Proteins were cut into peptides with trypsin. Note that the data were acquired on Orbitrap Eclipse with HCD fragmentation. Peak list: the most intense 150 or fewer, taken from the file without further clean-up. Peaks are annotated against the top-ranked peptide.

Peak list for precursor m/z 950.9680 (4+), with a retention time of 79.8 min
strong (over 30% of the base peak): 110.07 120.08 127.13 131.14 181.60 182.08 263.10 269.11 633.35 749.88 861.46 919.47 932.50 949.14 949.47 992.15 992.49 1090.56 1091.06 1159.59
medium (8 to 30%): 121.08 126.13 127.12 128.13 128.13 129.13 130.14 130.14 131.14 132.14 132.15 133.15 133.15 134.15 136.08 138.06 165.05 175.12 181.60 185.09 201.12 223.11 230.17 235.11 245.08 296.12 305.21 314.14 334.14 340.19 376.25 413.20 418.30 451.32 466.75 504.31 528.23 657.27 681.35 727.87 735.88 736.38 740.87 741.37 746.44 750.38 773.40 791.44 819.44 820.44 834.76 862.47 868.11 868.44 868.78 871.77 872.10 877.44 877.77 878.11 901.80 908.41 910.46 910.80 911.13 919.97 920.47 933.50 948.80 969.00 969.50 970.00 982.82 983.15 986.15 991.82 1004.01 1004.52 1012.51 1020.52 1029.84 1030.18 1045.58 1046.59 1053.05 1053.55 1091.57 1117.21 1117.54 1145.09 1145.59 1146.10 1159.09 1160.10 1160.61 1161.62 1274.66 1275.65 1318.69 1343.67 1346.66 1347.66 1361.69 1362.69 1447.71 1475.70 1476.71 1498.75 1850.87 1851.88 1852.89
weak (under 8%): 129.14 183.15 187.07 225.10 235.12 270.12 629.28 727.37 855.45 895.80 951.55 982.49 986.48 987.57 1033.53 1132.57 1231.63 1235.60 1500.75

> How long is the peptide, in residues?
Peptide length = 32 residues.

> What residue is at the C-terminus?
The residue is tyrosine (Y).

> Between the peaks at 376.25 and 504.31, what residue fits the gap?
Taking the difference yields 128.06, in agreement with glutamine (Q), residue mass 128.06.

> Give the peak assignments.
y1 +Y at 182.08 | y2 +S at 269.11 | b1 +(tmtpro)-A at 376.25 | b2 +Q at 504.31 | b3 +E at 633.35 | b4 +L at 746.44 | b5 +D at 861.46 | b6 +A at 932.50 | b7 +L at 1045.58 | b8 +D at 1160.61 | b9 +N at 1274.66 | b10 +S at 1361.69 | b11 +H at 1498.75 | b11 2+ at 749.88 | b14 2+ +PIE at 919.47 | b15 2+ +V at 969.00 | b16 2+ +S at 1012.51 | b18 2+ +VG at 1090.56 | b19 2+ +H at 1159.09 | b22 3+ +PSE at 877.44 | b23 3+ +V at 910.46 | b24 3+ +D at 948.80 | b25 3+ +E at 991.82 | b10-H2O at 1343.67 | b11-H2O 2+ at 740.87 | b16-NH3 2+ at 1004.01 | b17-H2O 2+ at 1053.05 | int. PS at 185.09 | int. DA at 187.07 | int. IS at 201.12 | int. SH at 225.10 | int. FD-CO at 235.11 | int. HP at 235.12 | int. DE at 245.08 | int. FD at 263.10 | int. PSE-H2O at 296.12 | int. PSE at 314.14 | int. FDA at 334.14 | int. PIE at 340.19 | int. PSEV at 413.20 | int. PSEVD at 528.23 | int. PSEVDE at 657.27 | imm(H) at 110.07 | imm(F) at 120.08 | imm(Y) at 136.08 | cleaved tag at 305.21 | reporter ion at 126.13 | reporter ion at 127.12 | reporter ion at 127.13 | reporter ion at 128.13 | reporter ion at 128.13 | reporter ion at 129.13 | reporter ion at 129.14 | reporter ion at 130.14 | reporter ion at 130.14 | reporter ion at 131.14 | reporter ion at 131.14 | reporter ion at 132.14 | reporter ion at 132.15 | reporter ion at 133.15 | reporter ion at 133.15 | reporter ion at 134.15 | imm(F) M+1 at 121.08 | y2 M+1 at 270.12 | b11-H2O 2+ M+1 at 741.37 | b11 2+ M+1 at 750.38 | b5 M+1 at 862.47 | b22 3+ M+1 at 877.77 | b22 3+ M+2 at 878.11 | b23 3+ M+1 at 910.80 | b23 3+ M+2 at 911.13 | b14 2+ M+1 at 919.97 | b14 2+ M+2 at 920.47 | b6 M+1 at 933.50 | b16-NH3 2+ M+1 at 1004.52 | b7 M+1 at 1046.59 | b17-H2O 2+ M+1 at 1053.55 | b18 2+ M+1 at 1091.06 | b18 2+ M+2 at 1091.57 | b19 2+ M+1 at 1159.59 | b19 2+ M+2 at 1160.10 | b8 M+1 at 1161.62 | b9 M+1 at 1275.65 | b10 M+1 at 1362.69

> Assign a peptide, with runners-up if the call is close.
(tmtpro)-AQELDALDNSHPIEVSVGHPSEVDEIFDAISY
Probability correct: 99%

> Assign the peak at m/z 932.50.
The peak at m/z 932.50 comes from b6, that is, the first 6 residues (AQELDA), charge 1+.

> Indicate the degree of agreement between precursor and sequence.
+1.0 ppm, based on a calculated m/z of 950.9670.